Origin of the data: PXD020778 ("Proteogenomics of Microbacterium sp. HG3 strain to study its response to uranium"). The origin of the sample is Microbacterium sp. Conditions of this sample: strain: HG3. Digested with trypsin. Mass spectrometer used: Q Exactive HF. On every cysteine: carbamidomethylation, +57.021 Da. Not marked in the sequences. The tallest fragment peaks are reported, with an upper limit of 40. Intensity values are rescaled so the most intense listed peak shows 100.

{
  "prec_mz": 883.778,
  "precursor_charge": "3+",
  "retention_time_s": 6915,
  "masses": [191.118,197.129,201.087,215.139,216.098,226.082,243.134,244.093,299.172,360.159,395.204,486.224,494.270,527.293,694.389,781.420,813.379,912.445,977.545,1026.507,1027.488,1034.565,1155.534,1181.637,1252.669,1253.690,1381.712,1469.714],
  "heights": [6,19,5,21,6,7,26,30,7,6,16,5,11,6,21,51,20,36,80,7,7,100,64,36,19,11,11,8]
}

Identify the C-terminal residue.
R = arginine.

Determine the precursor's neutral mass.
In daltons, 2648.312, from (m/z − 1.00728) × 3.

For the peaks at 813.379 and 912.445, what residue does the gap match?
Delta = 99.066; match: valine (V) (residue mass 99.068).

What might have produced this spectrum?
{"FPDPTSPAVNEIEAFGPVSSIVGYR": 0.99}

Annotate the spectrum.
197.129 internal PV | 201.087 internal EA | 215.139 internal EI-CO | 216.098 internal NE-CO | 226.082 internal NE-H2O | 243.134 internal EI | 244.093 internal NE | 360.159 b3 | 395.204 y3 | 486.224 internal NEIE | 494.270 y4 | 694.389 y6 | 781.420 y7 | 813.379 b8 | 912.445 b9 | 977.545 y9 | 1034.565 y10 | 1155.534 b11 | 1181.637 y11 | 1252.669 y12 | 1381.712 y13

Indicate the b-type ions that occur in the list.
b3, b8, b9 and b11.

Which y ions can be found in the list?
y3, y4, y6, y7, y9, y10, y11, y12 and y13.